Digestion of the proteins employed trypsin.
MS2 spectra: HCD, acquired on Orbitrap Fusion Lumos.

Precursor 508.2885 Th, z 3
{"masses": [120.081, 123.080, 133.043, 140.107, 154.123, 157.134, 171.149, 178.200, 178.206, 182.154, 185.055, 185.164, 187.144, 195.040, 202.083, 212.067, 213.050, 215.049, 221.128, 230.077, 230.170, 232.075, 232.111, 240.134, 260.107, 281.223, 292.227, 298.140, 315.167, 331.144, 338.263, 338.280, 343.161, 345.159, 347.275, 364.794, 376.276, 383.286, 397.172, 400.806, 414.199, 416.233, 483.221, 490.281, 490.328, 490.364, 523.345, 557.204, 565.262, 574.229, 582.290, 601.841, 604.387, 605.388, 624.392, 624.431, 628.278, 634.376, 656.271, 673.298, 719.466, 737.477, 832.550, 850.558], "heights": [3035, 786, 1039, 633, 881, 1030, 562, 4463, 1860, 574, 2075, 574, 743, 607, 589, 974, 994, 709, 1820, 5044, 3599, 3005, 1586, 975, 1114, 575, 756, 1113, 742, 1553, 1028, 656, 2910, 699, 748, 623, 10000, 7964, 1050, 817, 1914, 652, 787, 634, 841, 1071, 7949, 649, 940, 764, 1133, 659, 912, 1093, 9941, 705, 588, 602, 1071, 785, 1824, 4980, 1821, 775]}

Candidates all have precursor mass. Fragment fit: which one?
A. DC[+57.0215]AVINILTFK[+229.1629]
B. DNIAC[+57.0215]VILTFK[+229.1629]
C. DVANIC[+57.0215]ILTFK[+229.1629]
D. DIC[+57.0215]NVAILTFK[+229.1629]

B, which is DNIAC[+57.0215]VILTFK[+229.1629]. The b and y ions that match come to 6 for A, 10 for B, 6 for C and 6 for D.

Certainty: 0.99
Interpreted peaks: 376.276 y1 | 523.345 y2 | 624.392 y3 | 737.477 y4 | 850.558 y5 | 230.077 b2 | 343.161 b3 | 414.199 b4 | 574.229 b5 | 673.298 b6 | 719.466 y4-H2O | 832.550 y5-H2O | 212.067 b2-H2O | 213.050 b2-NH3 | 397.172 b4-NH3 | 557.204 b5-NH3 | 656.271 b6-NH3 | 202.083 a2 | 315.167 a3 | 232.075 internal-AC[+57.0215] | 232.111 internal-C[+57.0215]V-CO | 260.107 internal-C[+57.0215]V | 331.144 internal-AC[+57.0215]V | 345.159 internal-IAC[+57.0215] | 120.081 immonium F | 133.043 immonium C(cam) | 230.170 intact tag